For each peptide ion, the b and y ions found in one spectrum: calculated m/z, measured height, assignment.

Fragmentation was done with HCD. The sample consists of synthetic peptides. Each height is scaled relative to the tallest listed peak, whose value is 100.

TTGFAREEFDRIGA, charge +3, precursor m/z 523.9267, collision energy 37
936.442/6 = y8
807.400/4 = y7
734.863/25 = y13²⁺
684.339/100 = y12²⁺
678.357/7 = y6
655.828/17 = y11²⁺
582.294/15 = y10²⁺
546.775/4 = y9²⁺
531.289/4 = y5
416.262/12 = y4
260.160/1 = y3
203.103/8 = b2
147.076/3 = y2

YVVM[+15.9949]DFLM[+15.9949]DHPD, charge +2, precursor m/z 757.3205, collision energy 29
1251.502/33 = y10
1152.434/57 = y9
1005.398/51 = y8
890.371/13 = y7
743.303/30 = y6
630.219/9 = y5
626.255/55 = y10²⁺
576.720/12 = y9²⁺
362.207/11 = b3
263.139/100 = b2
231.098/14 = y2

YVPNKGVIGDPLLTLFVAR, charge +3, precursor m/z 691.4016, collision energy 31
1253.689/5 = b12
1201.694/8 = y11
1043.552/8 = b10
1029.646/29 = y9
932.593/9 = y8
905.533/100 = y17²⁺
871.504/5 = b8
819.509/54 = y7
758.420/8 = b7
734.414/3 = b14²⁺
707.427/31 = y13²⁺
706.425/86 = y6
627.348/3 = b12²⁺
605.377/25 = y5
570.806/4 = b11²⁺
515.326/24 = y9²⁺
492.293/44 = y4
345.224/9 = y3
263.139/28 = b2
246.156/4 = y2
175.119/6 = y1